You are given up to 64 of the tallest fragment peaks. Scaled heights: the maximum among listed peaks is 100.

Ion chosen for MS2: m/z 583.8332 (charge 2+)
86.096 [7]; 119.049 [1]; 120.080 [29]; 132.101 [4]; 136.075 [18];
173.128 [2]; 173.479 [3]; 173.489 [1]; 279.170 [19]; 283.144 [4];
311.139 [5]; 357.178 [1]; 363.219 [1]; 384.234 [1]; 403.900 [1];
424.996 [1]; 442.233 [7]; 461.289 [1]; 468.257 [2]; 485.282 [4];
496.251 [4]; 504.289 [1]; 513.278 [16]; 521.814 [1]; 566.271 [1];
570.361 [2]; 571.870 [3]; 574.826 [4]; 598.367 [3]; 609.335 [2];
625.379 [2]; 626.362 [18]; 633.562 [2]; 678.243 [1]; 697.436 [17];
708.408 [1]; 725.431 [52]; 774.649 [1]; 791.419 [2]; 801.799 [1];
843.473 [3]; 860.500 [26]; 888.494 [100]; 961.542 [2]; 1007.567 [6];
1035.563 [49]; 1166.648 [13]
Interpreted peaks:
- y_1, 132.101
- y_2, 279.170
- y_3, 442.233
- b_3, 384.234
- b_4, 513.278
- b_5, 626.362
- b_6, 725.431
- b_6++, 363.219
- b_7, 888.494
- b_8, 1035.563
- b_4-NH3, 496.251
- b_5-NH3, 609.335
- b_6-NH3, 708.408
- a_4, 485.282
- a_5, 598.367
- a_6, 697.436
- a_7, 860.500
- a_8, 1007.567
- precursor-H2O++, 574.826
- internal-YF-CO, 283.144
- internal-YF, 311.139
- internal-INE, 357.178
- imm L/I, 86.096
- imm F, 120.080
- imm Y, 136.075
Match: RINEIVYFL
Reliability: very strong, 99%
PTMs: none | Theoretical neutral mass: 1165.6495 Da | Explained intensity: 89% | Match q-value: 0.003 | Protein: Mitochondrial disaggregase (CLPB, Q9H078) | Residues: 561-569 | Neutral mass: 1165.652 Da

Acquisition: The specimen is from Homo sapiens. Recorded for this sample: run type: fraction series; strain: SK-N-MC expressing HLA-A*02:01; material: cells; health: Ewing sarcoma; treatment: untreated; extract: HLA class I peptides (bb7.2 immunoprecipitation); fraction: 2. Sample preparation did not include digestion with a protease. Instrument = Orbitrap Fusion.